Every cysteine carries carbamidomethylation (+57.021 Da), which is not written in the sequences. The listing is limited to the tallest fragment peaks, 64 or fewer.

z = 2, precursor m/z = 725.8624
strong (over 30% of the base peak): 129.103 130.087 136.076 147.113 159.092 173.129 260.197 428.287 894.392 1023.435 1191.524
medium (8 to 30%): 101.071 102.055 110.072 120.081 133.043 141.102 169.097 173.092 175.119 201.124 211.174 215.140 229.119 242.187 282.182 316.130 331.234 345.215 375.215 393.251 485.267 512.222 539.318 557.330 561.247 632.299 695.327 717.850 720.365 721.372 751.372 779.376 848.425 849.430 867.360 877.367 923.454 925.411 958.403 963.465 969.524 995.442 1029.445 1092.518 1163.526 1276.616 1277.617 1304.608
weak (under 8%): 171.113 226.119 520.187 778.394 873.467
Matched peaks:
147.113	y1 +K
260.197	y2 +L
331.234	y3 +A
428.287	y4 +P
557.330	y5 +E
375.215	b3 +RAF
632.299	b5 +PC
894.392	b7 +FD
1023.435	b8 +E
512.222	b8(2+)
1191.524	b10 +PA
1304.608	b11 +L
129.103	y1-H2O
130.087	y1-NH3
242.187	y2-H2O
539.318	y5-H2O
877.367	b7-NH3
995.442	a8
1163.526	a10
1276.616	a11
141.102	PA-CO internal
169.097	PA internal
282.182	PAL internal
520.187	PCFD internal
102.055	E immonium
120.081	F immonium
133.043	C(cam) immonium
1277.617	a11 13C
ID: RAFPCFDEPALK
Chance of being right: 99%
Lower-ranked matches: none close
Modified residues: only the fixed ones | Elemental formula: C66H99N17O18S | Theoretical neutral mass: 1449.7075 Da | Precursor error: +1.9 ppm | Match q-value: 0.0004 | Precursor neutral mass: 1449.710 Da | Residues the ladder does not order: R1-F3, P4-C5, F6-D7

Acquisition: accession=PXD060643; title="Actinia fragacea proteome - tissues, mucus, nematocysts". Taxon: Actinia fragacea. Experimental condition: extract: SDT buffer protein extract, trypsin digest. Digestion was done with trypsin. Instrument = Q Exactive HF; fragmentation = HCD.